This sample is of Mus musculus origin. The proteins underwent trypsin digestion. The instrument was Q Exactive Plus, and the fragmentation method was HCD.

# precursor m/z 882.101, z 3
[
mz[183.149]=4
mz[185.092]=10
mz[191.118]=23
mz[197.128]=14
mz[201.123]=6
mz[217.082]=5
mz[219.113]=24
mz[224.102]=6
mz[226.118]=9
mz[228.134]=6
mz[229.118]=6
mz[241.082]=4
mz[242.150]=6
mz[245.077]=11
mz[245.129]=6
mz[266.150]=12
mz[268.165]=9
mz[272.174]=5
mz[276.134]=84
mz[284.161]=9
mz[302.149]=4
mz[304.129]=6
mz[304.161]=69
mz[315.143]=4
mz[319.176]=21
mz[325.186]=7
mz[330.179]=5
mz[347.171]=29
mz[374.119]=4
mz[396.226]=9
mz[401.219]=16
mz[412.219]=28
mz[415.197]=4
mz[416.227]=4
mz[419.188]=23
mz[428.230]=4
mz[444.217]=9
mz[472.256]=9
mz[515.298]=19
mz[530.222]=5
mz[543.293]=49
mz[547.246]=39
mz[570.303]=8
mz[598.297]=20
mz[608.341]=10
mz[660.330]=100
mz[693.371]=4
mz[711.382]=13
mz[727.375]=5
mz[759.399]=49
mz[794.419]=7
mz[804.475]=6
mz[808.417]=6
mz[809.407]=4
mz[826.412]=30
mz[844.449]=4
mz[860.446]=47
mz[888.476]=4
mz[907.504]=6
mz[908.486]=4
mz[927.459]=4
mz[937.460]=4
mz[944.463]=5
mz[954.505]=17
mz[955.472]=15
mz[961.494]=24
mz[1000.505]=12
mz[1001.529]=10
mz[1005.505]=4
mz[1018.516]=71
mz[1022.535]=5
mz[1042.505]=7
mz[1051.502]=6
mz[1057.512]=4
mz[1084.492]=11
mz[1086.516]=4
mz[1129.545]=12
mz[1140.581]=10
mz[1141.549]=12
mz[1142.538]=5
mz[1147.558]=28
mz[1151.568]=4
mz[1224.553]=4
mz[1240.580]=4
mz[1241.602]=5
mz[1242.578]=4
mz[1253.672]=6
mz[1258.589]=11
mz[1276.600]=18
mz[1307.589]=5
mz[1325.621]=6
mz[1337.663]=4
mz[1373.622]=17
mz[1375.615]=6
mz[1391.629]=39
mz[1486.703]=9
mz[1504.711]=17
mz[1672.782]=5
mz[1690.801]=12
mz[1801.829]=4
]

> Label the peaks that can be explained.
mz,ion
185.092,internal PS
191.118,a2
197.128,internal PV
201.123,internal TV
217.082,internal DE-CO
219.113,b2
226.118,internal GAP
228.134,internal VQ
229.118,internal LD
242.150,internal LQ
245.077,internal DE
266.150,internal VPS-H2O
268.165,internal APV
276.134,b3
284.161,internal VPS
304.161,y2
315.143,internal QW
319.176,a4
325.186,internal GAPV
347.171,b4
374.119,internal DEE
412.219,internal PSVQ
415.197,internal WLD
419.188,y3
428.230,internal QWL
515.298,a6
530.222,y4-NH3
543.293,b6
547.246,y4
598.297,internal PSVQW
608.341,internal PVPSVQ
660.330,y5
711.382,internal PSVQWL
727.375,b8
759.399,y6
860.446,y7
944.463,y8-NH3
954.505,b10
961.494,y8
1000.505,y9-H2O
1018.516,y9
1042.505,y18-H2O²⁺
1051.502,y18²⁺
1129.545,y10-H2O
1140.581,b11
1147.558,y10
1253.672,b12
1258.589,y11-H2O
1276.600,y11
1373.622,y12-H2O
1391.629,y12
1486.703,y13-H2O
1504.711,y13
1672.782,y14-H2O
1690.801,y14
1801.829,y15-NH3

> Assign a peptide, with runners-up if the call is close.
AFGAPVPSVQWLDEEGTTVLQDER
Confidence: 99%

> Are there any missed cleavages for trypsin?
No, none.